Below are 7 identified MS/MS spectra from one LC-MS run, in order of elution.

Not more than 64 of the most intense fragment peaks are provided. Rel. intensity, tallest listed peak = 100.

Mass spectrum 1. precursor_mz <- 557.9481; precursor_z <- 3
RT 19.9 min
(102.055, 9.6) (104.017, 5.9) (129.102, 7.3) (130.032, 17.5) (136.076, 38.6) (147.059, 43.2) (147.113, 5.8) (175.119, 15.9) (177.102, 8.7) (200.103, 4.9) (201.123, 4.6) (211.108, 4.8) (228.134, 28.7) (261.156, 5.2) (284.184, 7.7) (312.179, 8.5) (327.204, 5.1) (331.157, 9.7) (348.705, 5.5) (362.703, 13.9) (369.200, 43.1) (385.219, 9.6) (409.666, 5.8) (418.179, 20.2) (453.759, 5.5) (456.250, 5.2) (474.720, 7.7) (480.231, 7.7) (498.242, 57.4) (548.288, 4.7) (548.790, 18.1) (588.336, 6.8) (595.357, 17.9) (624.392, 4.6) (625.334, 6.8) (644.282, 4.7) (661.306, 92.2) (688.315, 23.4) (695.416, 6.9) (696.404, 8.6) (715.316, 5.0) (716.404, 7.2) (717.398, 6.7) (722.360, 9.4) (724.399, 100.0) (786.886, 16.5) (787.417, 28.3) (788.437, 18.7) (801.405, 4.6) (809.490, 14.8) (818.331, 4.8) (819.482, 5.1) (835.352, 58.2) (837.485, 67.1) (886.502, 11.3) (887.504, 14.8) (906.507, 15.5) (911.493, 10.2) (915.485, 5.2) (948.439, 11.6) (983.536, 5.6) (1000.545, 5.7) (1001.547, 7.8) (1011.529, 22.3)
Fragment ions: 175.119 = y1+ +R; 312.179 = y2+ +H; 369.200 = y3+ +G; 498.242 = y4+ +E; 661.306 = y5+ +Y; 331.157 = y5++; 835.352 = y6+ +C[+71.0371]; 418.179 = y6++; 948.439 = y7+ +L; 474.720 = y7++; 722.360 = y11++; 786.886 = y12++ +E; 385.219 = b3+ +VER; 595.357 = b5+ +PL; 724.399 = b6+ +E; 362.703 = b6++; 837.485 = b7+ +L; 1011.529 = b8+ +C[+71.0371]; 480.231 = y4-H2O+; 644.282 = y5-NH3+; 818.331 = y6-NH3+; 409.666 = y6-NH3++; 211.108 = b2-H2O+; 201.123 = a2+; 696.404 = a6+; 809.490 = a7+; 983.536 = a8+; 102.055 = immonium E; 136.076 = immonium Y
Interpretation: VERPLELC[+71.0371]YEGHR [strong, 90%]
Probable second peptide in the scan: INVAQVEVNK, charge 2, m/z 557.32; its peaks: 147.113 = y1+; 228.134 = b2+; 261.156 = y2+; 327.204 = b3+; 588.336 = y5+; 886.502 = y8+; 1000.545 = y9+

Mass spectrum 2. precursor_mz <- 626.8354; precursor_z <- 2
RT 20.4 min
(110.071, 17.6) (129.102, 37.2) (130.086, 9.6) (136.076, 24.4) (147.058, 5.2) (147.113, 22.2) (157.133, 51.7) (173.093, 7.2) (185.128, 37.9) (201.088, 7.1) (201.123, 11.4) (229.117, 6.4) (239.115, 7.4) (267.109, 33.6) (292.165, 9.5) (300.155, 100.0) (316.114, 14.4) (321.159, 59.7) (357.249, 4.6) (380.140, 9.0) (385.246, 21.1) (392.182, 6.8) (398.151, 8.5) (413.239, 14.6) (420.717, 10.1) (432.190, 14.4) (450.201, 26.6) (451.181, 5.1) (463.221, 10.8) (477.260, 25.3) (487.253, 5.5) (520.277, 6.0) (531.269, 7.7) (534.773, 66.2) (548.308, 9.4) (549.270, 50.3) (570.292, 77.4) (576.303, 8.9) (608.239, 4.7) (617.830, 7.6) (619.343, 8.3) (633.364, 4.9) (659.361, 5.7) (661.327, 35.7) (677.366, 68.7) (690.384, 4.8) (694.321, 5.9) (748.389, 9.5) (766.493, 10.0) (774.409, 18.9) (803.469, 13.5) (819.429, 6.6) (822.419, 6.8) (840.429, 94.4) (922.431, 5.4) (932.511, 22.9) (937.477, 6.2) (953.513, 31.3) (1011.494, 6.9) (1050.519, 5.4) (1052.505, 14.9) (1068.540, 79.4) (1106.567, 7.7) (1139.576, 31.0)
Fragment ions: 147.113 = y1+ +K; 321.159 = y2+ +C[+71.0371]; 450.201 = y3+ +E; 549.270 = y4+ +V; 677.366 = y5+ +K; 840.429 = y6+ +Y; 420.717 = y6++; 953.513 = y7+ +L; 477.260 = y7++; 1068.540 = y8+ +D; 534.773 = y8++; 1139.576 = y9+ +A; 570.292 = y9++; 185.128 = b2+ +LA; 300.155 = b3+ +D; 413.239 = b4+ +L; 576.303 = b5+ +Y; 803.469 = b7+ +KV; 932.511 = b8+ +E; 129.102 = y1-H2O+; 130.086 = y1-NH3+; 432.190 = y3-H2O+; 822.419 = y6-H2O+; 1050.519 = y8-H2O+; 157.133 = a2+; 385.246 = a4+; 548.308 = a5+; 617.830 = precursor-H2O++; 201.123 = internal DL-CO; 229.117 = internal DL; 292.165 = internal YK; 392.182 = internal DLY; 463.221 = internal ADLY; 520.277 = internal DLYK; 136.076 = immonium Y
Interpretation: LADLYKVEC[+71.0371]K [strong, 90%]

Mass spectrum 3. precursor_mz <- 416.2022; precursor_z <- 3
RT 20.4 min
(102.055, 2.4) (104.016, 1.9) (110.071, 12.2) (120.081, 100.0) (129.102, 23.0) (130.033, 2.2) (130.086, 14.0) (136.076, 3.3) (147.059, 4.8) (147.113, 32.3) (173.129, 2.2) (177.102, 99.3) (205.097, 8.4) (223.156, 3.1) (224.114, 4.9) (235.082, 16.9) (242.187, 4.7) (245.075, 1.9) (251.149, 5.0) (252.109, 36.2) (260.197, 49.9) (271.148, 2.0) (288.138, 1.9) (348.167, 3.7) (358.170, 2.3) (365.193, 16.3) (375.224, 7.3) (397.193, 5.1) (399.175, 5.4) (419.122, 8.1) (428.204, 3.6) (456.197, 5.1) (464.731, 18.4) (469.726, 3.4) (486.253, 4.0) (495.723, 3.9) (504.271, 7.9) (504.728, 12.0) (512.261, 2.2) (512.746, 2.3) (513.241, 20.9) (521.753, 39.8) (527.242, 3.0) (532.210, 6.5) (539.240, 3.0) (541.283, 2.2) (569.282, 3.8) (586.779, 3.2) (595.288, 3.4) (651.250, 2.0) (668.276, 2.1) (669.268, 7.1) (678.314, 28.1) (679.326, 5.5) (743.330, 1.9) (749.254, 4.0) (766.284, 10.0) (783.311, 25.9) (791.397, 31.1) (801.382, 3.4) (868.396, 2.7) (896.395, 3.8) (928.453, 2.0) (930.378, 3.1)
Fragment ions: 147.113 = y1+ +K; 260.197 = y2+ +L; 375.224 = y3+ +D; 504.271 = y4+ +E; 678.314 = y5+ +C[+71.0371]; 791.397 = y6+ +I; 928.453 = y7+ +H; 464.731 = y7++; 521.753 = y8++ +N; 595.288 = y9++ +F; 397.193 = y9+++; 205.097 = b2+ +GF; 456.197 = b4+ +NH; 569.282 = b5+ +I; 743.330 = b6+ +C[+71.0371]; 129.102 = y1-H2O+; 130.086 = y1-NH3+; 242.187 = y2-H2O+; 486.253 = y4-H2O+; 512.746 = y8-H2O++; 513.241 = y8-NH3++; 586.779 = y9-NH3++; 177.102 = a2+; 428.204 = a4+; 223.156 = internal HI-CO; 224.114 = internal NH-CO; 245.075 = internal ED; 251.149 = internal HI; 252.109 = internal NH; 288.138 = internal IC[+71.0371]; 365.193 = internal NHI; 399.175 = internal FNH; 419.122 = internal C[+71.0371]ED; 512.261 = internal FNHI; 532.210 = internal IC[+71.0371]ED; 539.240 = internal NHIC[+71.0371]; 102.055 = immonium E; 110.071 = immonium H; 120.081 = immonium F
Interpretation: GFNHIC[+71.0371]EDLK [strong, 90%]

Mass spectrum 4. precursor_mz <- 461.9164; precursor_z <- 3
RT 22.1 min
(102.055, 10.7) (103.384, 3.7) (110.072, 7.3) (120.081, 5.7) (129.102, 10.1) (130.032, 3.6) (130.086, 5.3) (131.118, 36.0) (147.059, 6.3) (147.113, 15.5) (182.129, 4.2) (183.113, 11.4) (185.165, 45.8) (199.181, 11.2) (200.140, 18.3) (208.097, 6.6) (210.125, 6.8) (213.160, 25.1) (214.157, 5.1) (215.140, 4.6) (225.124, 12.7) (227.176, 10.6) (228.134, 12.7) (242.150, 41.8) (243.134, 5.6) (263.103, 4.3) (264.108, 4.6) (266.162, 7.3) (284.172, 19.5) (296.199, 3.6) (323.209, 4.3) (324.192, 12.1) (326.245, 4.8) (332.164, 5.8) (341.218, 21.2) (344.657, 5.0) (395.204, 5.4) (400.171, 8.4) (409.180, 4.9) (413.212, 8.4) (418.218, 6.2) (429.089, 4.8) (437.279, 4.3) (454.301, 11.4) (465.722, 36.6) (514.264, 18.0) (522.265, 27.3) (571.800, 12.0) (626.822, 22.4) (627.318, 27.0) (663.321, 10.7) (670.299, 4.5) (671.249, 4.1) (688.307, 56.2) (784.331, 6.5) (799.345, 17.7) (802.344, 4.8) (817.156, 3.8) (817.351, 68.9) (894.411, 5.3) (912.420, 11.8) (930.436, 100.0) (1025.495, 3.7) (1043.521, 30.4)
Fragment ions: 147.113 = y1+ +K; 284.172 = y2+ +H; 413.212 = y3+ +E; 514.264 = y4+ +T; 688.307 = y5+ +C[+71.0371]; 344.657 = y5++; 817.351 = y6+ +E; 409.180 = y6++; 930.436 = y7+ +L; 465.722 = y7++; 1043.521 = y8+ +I; 522.265 = y8++; 571.800 = y9++ +V; 242.150 = b2+ +IQ; 341.218 = b3+ +V; 454.301 = b4+ +I; 129.102 = y1-H2O+; 130.086 = y1-NH3+; 266.162 = y2-H2O+; 395.204 = y3-H2O+; 670.299 = y5-H2O+; 799.345 = y6-H2O+; 400.171 = y6-H2O++; 912.420 = y7-H2O+; 626.822 = y10-H2O++; 627.318 = y10-NH3++; 225.124 = b2-NH3+; 323.209 = b3-H2O+; 324.192 = b3-NH3+; 437.279 = b4-NH3+; 214.157 = a2+; 185.165 = internal VI-CO; 199.181 = internal IL-CO; 200.140 = internal QV-CO; 213.160 = internal VI; 215.140 = internal LE-CO; 227.176 = internal IL; 228.134 = internal QV; 243.134 = internal LE; 326.245 = internal VIL; 102.055 = immonium E; 110.072 = immonium H
Interpretation: IQVILEC[+71.0371]TEHK [strong, 90%]

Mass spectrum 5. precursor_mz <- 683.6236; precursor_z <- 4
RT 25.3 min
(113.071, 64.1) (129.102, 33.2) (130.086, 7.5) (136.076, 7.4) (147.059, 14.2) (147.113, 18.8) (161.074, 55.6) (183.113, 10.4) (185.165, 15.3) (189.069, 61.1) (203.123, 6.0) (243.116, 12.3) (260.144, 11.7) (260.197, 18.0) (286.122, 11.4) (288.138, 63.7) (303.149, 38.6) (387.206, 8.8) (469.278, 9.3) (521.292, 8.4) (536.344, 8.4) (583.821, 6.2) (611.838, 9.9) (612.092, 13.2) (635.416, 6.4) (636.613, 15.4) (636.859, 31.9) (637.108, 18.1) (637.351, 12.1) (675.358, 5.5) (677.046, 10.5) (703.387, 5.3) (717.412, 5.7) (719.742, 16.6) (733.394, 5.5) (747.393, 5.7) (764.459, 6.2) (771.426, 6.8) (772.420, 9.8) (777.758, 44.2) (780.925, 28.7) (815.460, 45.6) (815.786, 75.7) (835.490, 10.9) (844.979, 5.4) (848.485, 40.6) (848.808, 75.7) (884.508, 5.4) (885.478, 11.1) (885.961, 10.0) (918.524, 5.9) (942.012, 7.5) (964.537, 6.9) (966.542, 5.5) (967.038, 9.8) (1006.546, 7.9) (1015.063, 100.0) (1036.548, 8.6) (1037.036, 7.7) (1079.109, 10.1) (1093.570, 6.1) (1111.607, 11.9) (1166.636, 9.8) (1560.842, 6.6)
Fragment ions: 147.113 = y1+ +K; 260.197 = y2+ +L; 536.344 = y4+ +YI; 635.416 = y5+ +V; 764.459 = y6+ +E; 835.490 = y7+ +A; 964.537 = y8+ +E; 1111.607 = y9+ +F; 1560.842 = y13+; 780.925 = y13++; 844.979 = y14++ +K; 966.542 = y17++ +GSV; 1015.063 = y18++ +P; 677.046 = y18+++; 1079.109 = y19++ +K; 719.742 = y19+++; 777.758 = y20+++ +C[+71.0371]; 815.460 = y21+++ +I; 848.485 = y22+++ +V; 636.613 = y22++++; 189.069 = b2+ +GM; 288.138 = b3+ +V; 703.387 = b13++; 129.102 = y1-H2O+; 130.086 = y1-NH3+; 611.838 = y10-NH3++; 772.420 = y13-NH3++; 1006.546 = y18-NH3++; 161.074 = a2+; 260.144 = a3+; 303.149 = internal C[+71.0371]K; 387.206 = internal VIC[+71.0371]; 469.278 = internal PGSVK; 136.076 = immonium Y; 636.859 = y22++++ 13C; 637.108 = y22++++ 13C2; 967.038 = y17++ 13C
Interpretation: GMVIC[+71.0371]KPGSVKPHSKFEAEVYILK [strong, 90%]

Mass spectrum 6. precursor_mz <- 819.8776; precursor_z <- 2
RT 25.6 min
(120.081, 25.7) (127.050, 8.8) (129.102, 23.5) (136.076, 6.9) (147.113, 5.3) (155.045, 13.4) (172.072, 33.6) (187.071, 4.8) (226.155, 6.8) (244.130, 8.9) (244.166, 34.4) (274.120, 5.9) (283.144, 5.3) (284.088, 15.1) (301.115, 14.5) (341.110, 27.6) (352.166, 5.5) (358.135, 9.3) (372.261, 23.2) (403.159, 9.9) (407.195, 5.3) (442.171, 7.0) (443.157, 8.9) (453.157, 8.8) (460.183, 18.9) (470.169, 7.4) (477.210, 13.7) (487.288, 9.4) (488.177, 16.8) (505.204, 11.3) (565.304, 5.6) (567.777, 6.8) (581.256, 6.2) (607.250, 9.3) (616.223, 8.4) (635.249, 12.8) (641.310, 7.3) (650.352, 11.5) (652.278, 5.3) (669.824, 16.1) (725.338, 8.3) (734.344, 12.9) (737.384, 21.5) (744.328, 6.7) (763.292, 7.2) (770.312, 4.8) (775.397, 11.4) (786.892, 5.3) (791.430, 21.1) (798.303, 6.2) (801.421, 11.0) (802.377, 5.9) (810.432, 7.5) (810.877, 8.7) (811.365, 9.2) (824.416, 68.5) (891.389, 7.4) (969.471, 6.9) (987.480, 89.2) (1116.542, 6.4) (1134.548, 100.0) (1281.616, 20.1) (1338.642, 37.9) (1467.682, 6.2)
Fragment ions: 147.113 = y1+ +K; 244.166 = y2+ +P; 372.261 = y3+ +K; 487.288 = y4+ +D; 650.352 = y5+ +Y; 737.384 = y6+ +S; 824.416 = y7+ +S; 987.480 = y8+ +Y; 1134.548 = y9+ +F; 567.777 = y9++; 1281.616 = y10+ +F; 641.310 = y10++; 1338.642 = y11+ +G; 669.824 = y11++; 1467.682 = y12+ +E; 734.344 = y12++; 172.072 = b2+ +GN; 301.115 = b3+ +E; 358.135 = b4+ +G; 505.204 = b5+ +F; 652.278 = b6+ +F; 129.102 = y1-H2O+; 226.155 = y2-H2O+; 969.471 = y8-H2O+; 1116.542 = y9-H2O+; 725.338 = y12-H2O++; 155.045 = b2-NH3+; 284.088 = b3-NH3+; 341.110 = b4-NH3+; 488.177 = b5-NH3+; 635.249 = b6-NH3+; 798.303 = b7-NH3+; 477.210 = a5+; 810.877 = precursor-H2O++; 811.365 = precursor-NH3++; 187.071 = internal EG; 244.130 = internal DK; 352.166 = internal GFF; 407.195 = internal YDK; 120.081 = immonium F; 136.076 = immonium Y
Interpretation: GNEGFFYSSYDKPK [very strong, 99%]
Calculated mass: 1637.7362 Da
Precursor mass error: +2.7 ppm
Bonds covered: 12 of 13
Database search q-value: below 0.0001
Residues the ladder does not order: G1-N2

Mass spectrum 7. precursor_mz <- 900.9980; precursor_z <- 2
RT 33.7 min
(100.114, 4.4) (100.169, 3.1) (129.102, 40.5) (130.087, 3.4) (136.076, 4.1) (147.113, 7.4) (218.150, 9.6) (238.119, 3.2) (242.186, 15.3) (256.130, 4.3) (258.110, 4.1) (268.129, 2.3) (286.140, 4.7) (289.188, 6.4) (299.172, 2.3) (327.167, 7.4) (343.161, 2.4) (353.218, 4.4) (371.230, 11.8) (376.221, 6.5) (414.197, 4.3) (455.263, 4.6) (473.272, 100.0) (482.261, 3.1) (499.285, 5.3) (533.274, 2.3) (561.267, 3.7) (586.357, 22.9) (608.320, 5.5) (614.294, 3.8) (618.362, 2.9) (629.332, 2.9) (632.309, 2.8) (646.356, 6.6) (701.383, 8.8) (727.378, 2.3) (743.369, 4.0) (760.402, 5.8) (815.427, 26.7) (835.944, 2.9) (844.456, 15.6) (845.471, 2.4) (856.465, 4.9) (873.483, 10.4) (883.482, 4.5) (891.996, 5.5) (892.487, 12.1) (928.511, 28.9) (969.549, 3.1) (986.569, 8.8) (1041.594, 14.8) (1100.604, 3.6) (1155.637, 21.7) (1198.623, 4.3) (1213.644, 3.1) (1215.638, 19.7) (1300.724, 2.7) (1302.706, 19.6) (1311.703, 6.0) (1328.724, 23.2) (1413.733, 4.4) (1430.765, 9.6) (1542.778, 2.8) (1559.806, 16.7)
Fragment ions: 147.113 = y1+ +K; 218.150 = y2+ +A; 289.188 = y3+ +A; 376.221 = y4+ +S; 473.272 = y5+ +P; 586.357 = y6+ +I; 701.383 = y7+ +D; 815.427 = y8+ +N; 928.511 = y9+ +L; 1041.594 = y10+ +L; 1155.637 = y11+ +N; 1302.706 = y12+ +F; 1430.765 = y13+ +Q; 1559.806 = y14+ +E; 844.456 = y15++ +K; 242.186 = b2+ +LK; 371.230 = b3+ +E; 499.285 = b4+ +Q; 646.356 = b5+ +F; 760.402 = b6+ +N; 873.483 = b7+ +L; 986.569 = b8+ +L; 1100.604 = b9+ +N; 1215.638 = b10+ +D; 608.320 = b10++; 1328.724 = b11+ +I; 129.102 = y1-H2O+; 130.087 = y1-NH3+; 455.263 = y5-H2O+; 1413.733 = y13-NH3+; 1542.778 = y14-NH3+; 835.944 = y15-NH3++; 353.218 = b3-H2O+; 482.261 = b4-NH3+; 629.332 = b5-NH3+; 743.369 = b6-NH3+; 856.465 = b7-NH3+; 969.549 = b8-NH3+; 1311.703 = b11-NH3+; 618.362 = a5+; 1300.724 = a11+; 891.996 = precursor-H2O++; 892.487 = precursor-NH3++; 238.119 = internal PSA-H2O; 256.130 = internal PSA; 258.110 = internal EQ; 327.167 = internal PSAA; 343.161 = internal LND; 533.274 = internal KEQF
Interpretation: LKEQFNLLNDIPSAAK [very strong, 99%]
Calculated mass: 1799.9781 Da
Precursor mass error: +1.8 ppm
Bonds covered: 15 of 15
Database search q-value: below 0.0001
Residues the ladder does not order: none

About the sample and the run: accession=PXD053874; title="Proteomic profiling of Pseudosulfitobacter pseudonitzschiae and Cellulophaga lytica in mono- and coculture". Organisms in this study: Cellulophaga lytica and Pseudosulfitobacter pseudonitzschiae. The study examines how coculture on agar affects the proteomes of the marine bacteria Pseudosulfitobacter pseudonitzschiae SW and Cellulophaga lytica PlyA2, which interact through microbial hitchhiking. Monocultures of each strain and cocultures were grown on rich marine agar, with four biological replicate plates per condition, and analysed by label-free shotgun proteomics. Conditions of this sample: material: cells from agar colonies; medium: RMAR agar (1.2% agar). Digestion enzyme: trypsin. The fragmentation method was HCD, and the measurements were made on Orbitrap Exploris 480.